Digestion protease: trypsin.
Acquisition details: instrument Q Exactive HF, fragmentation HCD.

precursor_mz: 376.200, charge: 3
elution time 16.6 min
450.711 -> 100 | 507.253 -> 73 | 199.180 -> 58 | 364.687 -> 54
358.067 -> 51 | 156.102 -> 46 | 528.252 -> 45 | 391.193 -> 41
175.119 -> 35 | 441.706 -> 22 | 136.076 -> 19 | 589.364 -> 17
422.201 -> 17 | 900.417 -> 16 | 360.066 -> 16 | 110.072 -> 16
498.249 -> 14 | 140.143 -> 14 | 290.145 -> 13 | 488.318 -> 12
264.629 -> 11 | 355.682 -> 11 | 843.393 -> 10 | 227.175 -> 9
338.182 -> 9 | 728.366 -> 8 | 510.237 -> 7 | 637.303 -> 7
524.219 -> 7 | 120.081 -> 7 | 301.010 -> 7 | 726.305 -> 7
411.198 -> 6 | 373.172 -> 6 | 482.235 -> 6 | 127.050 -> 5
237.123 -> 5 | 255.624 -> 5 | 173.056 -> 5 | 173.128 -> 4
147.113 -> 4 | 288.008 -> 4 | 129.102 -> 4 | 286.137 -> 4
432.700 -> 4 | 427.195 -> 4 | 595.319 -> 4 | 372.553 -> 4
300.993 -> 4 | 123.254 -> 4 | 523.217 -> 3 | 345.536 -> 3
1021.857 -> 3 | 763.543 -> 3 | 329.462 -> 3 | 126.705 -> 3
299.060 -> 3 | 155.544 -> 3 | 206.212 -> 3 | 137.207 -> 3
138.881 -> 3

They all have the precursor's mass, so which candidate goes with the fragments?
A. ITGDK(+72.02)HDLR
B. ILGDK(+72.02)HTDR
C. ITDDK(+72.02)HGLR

B; ILGDK(+72.02)HTDR. The b and y ions that match come to 2 for A, 13 for B and 2 for C.

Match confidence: probable, 90%
Peak identities: 110.072 (imm. H), 173.056 (GD internal), 175.119 (y1), 199.180 (a2), 227.175 (b2), 255.624 (y4-H2O++), 264.629 (y4++), 286.137 (LGD internal), 290.145 (y2), 338.182 (K(+72.02)H internal), 355.682 (y5-H2O++), 364.687 (y5++), 373.172 (GDK(+72.02) internal), 391.193 (y3), 422.201 (y6++), 441.706 (y7-H2O++), 450.711 (y7++), 498.249 (y8-H2O++), 507.253 (y8++), 510.237 (y4-H2O), 528.252 (y4), 728.366 (y5), 843.393 (y6), 900.417 (y7)